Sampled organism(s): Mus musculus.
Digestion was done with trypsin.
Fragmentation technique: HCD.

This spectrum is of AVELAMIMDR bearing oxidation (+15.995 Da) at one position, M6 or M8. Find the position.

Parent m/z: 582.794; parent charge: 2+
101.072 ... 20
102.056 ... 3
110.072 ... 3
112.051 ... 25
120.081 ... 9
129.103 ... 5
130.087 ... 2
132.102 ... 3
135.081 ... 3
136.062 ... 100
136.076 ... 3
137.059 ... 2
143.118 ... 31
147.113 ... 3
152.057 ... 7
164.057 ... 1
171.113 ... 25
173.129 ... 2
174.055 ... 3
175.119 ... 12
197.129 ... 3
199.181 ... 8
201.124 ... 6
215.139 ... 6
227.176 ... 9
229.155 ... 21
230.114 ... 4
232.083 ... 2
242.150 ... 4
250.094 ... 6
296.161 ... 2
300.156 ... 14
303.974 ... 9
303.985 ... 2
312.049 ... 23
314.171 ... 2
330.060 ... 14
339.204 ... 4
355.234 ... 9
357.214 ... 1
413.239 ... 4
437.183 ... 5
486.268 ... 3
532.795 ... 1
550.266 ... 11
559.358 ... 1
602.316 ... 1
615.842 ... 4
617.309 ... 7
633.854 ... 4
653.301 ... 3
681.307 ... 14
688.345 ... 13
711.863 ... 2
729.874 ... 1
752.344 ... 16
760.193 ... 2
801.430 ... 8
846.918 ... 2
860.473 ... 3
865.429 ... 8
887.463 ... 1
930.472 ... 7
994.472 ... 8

ion(s): y3 at 437.183 and y4 at 550.266 | fits: M8 | does not fit: M6. Site: M8. Peptide: AVELAMIM[+15.9949]DR.

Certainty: 0.99
Peaks accounted for:
E immonium: 102.056
a2: 143.118
b2: 171.113
y1: 175.119
internal ELA-H2O: 296.161
b3: 300.156
internal ELA: 314.171
b4: 413.239
y3: 437.183
y4-CH4SO: 486.268
y4: 550.266
y5-CH4SO: 617.309
y5: 681.307
y6-CH4SO: 688.345
y6: 752.344
y7-CH4SO: 801.430
y7: 865.429
y8-CH4SO: 930.472
y8: 994.472